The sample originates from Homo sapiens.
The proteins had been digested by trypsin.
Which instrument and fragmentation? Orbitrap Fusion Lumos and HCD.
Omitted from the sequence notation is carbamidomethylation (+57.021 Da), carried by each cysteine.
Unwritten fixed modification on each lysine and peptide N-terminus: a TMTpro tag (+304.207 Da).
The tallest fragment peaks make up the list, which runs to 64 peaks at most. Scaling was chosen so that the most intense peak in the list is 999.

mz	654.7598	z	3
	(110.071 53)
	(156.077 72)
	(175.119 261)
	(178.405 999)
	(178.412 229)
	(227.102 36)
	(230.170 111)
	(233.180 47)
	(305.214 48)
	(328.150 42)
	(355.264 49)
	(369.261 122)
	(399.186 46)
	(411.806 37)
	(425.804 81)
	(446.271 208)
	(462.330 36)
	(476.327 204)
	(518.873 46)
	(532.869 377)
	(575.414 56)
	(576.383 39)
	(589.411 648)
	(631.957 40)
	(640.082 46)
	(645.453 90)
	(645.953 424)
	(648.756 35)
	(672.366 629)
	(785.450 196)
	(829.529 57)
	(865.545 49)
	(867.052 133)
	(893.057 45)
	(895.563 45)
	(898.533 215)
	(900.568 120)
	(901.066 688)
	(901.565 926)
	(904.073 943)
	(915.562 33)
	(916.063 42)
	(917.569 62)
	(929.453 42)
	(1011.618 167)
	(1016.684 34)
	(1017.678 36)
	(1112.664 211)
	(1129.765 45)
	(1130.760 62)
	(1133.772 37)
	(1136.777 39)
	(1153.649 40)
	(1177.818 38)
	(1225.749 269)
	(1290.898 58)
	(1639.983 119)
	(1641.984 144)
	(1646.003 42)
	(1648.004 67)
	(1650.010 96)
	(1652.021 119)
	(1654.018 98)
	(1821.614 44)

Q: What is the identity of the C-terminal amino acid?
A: Arginine (R).

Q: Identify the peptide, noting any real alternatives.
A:
* KLTLLIPETAVR [confident]

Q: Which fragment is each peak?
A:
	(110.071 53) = n/a
	(156.077 72) = n/a
	(175.119 261) = y1
	(178.405 999) = n/a
	(178.412 229) = n/a
	(227.102 36) = n/a
	(230.170 111) = n/a
	(233.180 47) = n/a
	(305.214 48) = tag ion
	(328.150 42) = int PET
	(355.264 49) = n/a
	(369.261 122) = b1(2+)
	(399.186 46) = int PETA
	(411.806 37) = n/a
	(425.804 81) = b2(2+)
	(446.271 208) = y4
	(462.330 36) = n/a
	(476.327 204) = b3(2+)
	(518.873 46) = n/a
	(532.869 377) = b4(2+)
	(575.414 56) = n/a
	(576.383 39) = n/a
	(589.411 648) = b5(2+)
	(631.957 40) = n/a
	(640.082 46) = n/a
	(645.453 90) = n/a
	(645.953 424) = b6(2+)
	(648.756 35) = prec-H2O(3+)
	(672.366 629) = y6
	(785.450 196) = y7
	(829.529 57) = n/a
	(865.545 49) = n/a
	(867.052 133) = n/a
	(893.057 45) = n/a
	(895.563 45) = n/a
	(898.533 215) = y8
	(900.568 120) = n/a
	(901.066 688) = n/a
	(901.565 926) = n/a
	(904.073 943) = n/a
	(915.562 33) = n/a
	(916.063 42) = n/a
	(917.569 62) = n/a
	(929.453 42) = n/a
	(1011.618 167) = y9
	(1016.684 34) = n/a
	(1017.678 36) = n/a
	(1112.664 211) = y10
	(1129.765 45) = n/a
	(1130.760 62) = n/a
	(1133.772 37) = n/a
	(1136.777 39) = n/a
	(1153.649 40) = n/a
	(1177.818 38) = b5
	(1225.749 269) = y11
	(1290.898 58) = b6
	(1639.983 119) = n/a
	(1641.984 144) = n/a
	(1646.003 42) = n/a
	(1648.004 67) = n/a
	(1650.010 96) = n/a
	(1652.021 119) = n/a
	(1654.018 98) = n/a
	(1821.614 44) = n/a

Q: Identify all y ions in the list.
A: y1, y4, y6, y7, y8, y9, y10 and y11.